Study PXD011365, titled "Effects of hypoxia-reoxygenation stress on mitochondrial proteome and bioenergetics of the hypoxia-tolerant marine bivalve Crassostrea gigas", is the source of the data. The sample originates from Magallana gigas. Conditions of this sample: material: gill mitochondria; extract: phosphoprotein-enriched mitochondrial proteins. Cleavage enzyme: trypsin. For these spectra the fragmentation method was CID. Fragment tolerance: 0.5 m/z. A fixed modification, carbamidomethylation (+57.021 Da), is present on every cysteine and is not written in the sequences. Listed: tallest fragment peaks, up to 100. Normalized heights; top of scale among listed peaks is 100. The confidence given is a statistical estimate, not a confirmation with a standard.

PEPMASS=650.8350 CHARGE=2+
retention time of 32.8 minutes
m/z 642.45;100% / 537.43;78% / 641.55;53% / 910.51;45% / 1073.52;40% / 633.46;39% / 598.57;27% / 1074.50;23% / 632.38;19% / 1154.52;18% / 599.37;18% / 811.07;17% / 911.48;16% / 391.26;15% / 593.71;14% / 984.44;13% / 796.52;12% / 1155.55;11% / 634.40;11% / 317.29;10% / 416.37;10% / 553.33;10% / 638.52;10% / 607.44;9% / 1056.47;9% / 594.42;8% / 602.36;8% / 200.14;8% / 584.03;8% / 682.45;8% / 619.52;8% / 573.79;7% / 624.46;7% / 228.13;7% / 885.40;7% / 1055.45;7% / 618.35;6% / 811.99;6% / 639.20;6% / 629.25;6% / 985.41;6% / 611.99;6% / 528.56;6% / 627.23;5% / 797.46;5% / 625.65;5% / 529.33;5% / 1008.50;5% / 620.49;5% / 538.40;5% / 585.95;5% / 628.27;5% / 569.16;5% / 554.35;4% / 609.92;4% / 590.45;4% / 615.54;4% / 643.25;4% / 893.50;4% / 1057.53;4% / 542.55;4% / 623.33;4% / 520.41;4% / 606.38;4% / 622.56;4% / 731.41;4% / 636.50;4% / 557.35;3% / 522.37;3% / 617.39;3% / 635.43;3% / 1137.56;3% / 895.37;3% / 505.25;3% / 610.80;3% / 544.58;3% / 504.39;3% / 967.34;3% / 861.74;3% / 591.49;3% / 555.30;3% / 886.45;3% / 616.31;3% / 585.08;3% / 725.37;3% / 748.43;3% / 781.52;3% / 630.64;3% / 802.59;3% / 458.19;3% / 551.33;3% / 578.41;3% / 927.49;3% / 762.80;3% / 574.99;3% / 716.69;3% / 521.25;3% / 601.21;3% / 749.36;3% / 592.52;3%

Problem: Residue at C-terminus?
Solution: Lysine, K.

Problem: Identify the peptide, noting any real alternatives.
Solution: NLYNNEHVAVK (confidence 99%)

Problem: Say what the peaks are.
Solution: 537.43 y9²⁺ | 641.55 precursor-H2O²⁺ | 910.51 y8 | 1073.52 y9 | 1074.50 y9+i | 1154.52 b10 | 911.48 y8+i | 391.26 b3 | 593.71 y10²⁺ | 984.44 b8 | 796.52 y7 | 1155.55 b10+i | 317.29 y3 | 416.37 y4 | 553.33 y5 | 1056.47 y9-NH3 | 602.36 b5-NH3 | 200.14 a2 | 682.45 y6 | 228.13 b2 | 885.40 b7 | 985.41 b8+i | 797.46 y7+i | 554.35 y5+i | 893.50 y8-NH3 | 1057.53 y9-NH3+i | 731.41 b6-NH3 | 1137.56 b10-NH3 | 505.25 b4 | 886.45 b7+i | 748.43 b6 | 601.21 b5-H2O